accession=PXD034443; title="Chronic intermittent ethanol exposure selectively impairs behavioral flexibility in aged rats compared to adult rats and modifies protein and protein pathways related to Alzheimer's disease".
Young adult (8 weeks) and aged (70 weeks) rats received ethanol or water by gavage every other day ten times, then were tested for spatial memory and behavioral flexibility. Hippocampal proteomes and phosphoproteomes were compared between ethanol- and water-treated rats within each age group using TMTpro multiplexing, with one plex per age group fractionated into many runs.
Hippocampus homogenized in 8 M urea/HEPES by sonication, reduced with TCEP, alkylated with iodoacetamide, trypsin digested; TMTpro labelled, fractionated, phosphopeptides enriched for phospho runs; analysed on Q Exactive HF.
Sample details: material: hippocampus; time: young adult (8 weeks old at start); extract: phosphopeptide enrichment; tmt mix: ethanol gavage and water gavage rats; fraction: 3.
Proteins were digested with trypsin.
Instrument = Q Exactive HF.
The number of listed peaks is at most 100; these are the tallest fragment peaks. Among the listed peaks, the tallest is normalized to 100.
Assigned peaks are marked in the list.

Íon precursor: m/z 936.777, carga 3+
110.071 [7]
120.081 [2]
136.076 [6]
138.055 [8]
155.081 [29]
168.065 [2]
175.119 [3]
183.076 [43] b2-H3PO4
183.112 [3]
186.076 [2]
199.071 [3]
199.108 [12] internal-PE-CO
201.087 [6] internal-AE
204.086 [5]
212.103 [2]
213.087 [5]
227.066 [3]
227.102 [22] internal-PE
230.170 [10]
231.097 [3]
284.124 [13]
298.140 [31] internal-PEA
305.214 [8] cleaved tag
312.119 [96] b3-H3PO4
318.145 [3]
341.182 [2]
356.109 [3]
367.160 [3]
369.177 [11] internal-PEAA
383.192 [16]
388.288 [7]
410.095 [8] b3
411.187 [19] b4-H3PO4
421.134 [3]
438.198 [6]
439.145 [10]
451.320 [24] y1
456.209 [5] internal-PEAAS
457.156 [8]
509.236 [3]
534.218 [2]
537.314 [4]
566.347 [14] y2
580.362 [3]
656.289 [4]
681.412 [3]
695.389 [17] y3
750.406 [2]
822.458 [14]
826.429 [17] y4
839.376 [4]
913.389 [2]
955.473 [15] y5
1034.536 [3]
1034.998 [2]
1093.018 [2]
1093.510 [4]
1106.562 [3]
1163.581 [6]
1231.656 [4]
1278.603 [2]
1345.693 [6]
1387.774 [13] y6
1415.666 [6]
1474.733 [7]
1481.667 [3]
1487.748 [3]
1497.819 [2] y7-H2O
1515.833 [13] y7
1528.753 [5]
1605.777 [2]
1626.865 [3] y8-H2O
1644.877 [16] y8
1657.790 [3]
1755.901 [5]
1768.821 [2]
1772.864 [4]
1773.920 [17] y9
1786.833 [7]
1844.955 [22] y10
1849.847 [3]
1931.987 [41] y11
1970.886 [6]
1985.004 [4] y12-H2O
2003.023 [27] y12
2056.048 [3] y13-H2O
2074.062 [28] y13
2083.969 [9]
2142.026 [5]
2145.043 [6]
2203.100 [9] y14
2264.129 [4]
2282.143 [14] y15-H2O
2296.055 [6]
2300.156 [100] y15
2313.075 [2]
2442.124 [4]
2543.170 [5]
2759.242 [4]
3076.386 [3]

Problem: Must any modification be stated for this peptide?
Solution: Yes. Modification list: acetylation on the N-terminus, phosphorylation on S1, a TMTpro tag on K14 and a TMTpro tag on K19.

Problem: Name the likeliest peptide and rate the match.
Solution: (ac)-S(ph)AEVPEAASAEEQK(tmtpro)EMEDK(tmtpro), high

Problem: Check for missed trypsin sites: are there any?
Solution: 1 missed: after K14.